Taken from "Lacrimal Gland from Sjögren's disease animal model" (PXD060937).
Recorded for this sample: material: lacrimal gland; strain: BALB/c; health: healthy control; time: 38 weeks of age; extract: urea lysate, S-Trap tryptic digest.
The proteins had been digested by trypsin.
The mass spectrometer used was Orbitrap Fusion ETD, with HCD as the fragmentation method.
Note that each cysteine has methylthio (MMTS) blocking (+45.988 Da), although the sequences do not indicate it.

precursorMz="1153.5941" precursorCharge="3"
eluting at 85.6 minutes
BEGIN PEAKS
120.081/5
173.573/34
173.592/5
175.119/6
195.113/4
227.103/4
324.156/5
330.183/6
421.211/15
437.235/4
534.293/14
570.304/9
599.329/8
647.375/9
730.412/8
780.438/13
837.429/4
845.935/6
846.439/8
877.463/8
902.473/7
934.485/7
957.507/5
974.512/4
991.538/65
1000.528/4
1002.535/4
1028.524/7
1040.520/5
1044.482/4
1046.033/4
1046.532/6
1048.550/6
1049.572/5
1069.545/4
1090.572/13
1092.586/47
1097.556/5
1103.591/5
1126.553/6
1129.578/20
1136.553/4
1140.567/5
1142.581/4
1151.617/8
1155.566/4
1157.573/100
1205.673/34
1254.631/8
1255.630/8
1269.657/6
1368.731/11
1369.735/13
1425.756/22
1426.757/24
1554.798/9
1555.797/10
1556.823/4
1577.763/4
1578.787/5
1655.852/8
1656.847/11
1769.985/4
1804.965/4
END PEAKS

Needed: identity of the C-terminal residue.
Arginine (R)

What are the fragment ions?
120.081 -> imm F, 175.119 -> y1, 195.113 -> internal-PP, 227.103 -> internal-EP, 324.156 -> internal-EPP, 421.211 -> internal-EPPP, 534.293 -> internal-PPPEL, 570.304 -> y4, 599.329 -> b5, 647.375 -> internal-PPPELL, 780.438 -> y6, 837.429 -> b15-NH3(2+), 845.935 -> b15(2+), 846.439 -> b15(2+) M+1, 877.463 -> y7-NH3, 902.473 -> b16(2+), 957.507 -> b8, 974.512 -> y8-NH3, 991.538 -> y8, 1028.524 -> b9, 1046.033 -> b19(2+), 1046.532 -> b19(2+) M+1, 1092.586 -> y9, 1129.578 -> a10, 1151.617 -> y20(2+), 1157.573 -> b10, 1205.673 -> y10, 1254.631 -> b11, 1255.630 -> b11 M+1, 1368.731 -> y11, 1369.735 -> y11 M+1, 1425.756 -> y12, 1426.757 -> y12 M+1, 1554.798 -> y13, 1555.797 -> y13 M+1, 1577.763 -> b14, 1655.852 -> y14, 1656.847 -> y14 M+1

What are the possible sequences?
1. INSQRPFNAEPPPELLTEGYITPNPIFFTR (high)

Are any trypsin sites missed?
Missed cleavages: none.

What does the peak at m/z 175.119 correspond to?
That's y1 at m/z 175.119, in other words the last residue (R), charge 1+.

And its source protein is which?
Sulfite oxidase, mitochondrial (Suox, Q8R086), residues 189 to 218.